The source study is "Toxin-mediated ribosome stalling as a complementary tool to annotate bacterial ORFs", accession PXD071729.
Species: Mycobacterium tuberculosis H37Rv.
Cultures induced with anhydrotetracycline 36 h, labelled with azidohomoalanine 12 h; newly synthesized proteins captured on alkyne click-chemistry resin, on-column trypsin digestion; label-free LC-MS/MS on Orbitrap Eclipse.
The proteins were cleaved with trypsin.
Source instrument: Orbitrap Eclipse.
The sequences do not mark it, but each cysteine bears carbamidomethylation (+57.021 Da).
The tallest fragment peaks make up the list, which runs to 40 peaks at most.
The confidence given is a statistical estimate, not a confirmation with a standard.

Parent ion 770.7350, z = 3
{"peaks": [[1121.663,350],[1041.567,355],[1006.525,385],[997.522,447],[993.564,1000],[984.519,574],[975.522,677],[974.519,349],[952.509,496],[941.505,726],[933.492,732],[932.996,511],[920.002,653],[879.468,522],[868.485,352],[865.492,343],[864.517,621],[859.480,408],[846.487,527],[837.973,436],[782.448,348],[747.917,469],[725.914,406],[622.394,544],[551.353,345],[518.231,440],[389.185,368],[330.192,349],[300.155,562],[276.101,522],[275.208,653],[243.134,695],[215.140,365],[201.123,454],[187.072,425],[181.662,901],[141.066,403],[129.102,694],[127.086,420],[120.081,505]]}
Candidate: none found
Neutral mass: 2309.183 Da